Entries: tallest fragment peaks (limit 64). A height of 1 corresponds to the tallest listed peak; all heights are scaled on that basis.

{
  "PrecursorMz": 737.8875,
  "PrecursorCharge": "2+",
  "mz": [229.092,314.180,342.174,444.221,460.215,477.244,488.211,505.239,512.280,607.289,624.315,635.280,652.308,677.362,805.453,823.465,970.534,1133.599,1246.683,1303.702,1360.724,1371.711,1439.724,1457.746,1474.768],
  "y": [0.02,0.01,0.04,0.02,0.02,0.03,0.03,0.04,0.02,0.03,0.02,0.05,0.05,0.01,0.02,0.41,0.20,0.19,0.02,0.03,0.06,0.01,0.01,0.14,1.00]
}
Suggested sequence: NGGLYFPK[+86.0368]DHLK (fairly high, 85%)
Elemental formula: C69H103N17O19
Error: -0.8 ppm
Intensity explained: 91%
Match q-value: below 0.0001
Organism: Mus musculus
Order not fixed by the main ion series: P7-K8, D9-K12
Fragment annotation: y4+ at 512.280; y6+ at 823.465; y7+ at 970.534; y8+ at 1133.599; y9+ at 1246.683; y10+ at 1303.702; y11+ at 1360.724; b3+ at 229.092; b4+ at 342.174; b5+ at 505.239; b6+ at 652.308; y6-H2O+ at 805.453; b5-NH3+ at 488.211; b6-NH3+ at 635.280; a4+ at 314.180; a5+ at 477.244; a6+ at 624.315; precursor+ at 1474.768; int PK[+86.0368]DHL at 677.362

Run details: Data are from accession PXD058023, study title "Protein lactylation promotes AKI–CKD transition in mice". The material is from Mus musculus. Sample details: material: kidney. Proteins were proteolysed with trypsin. Instrument: timsTOF Pro. Processing: isotope clusters collapsed and converted to charge 1; other peaks left as measured.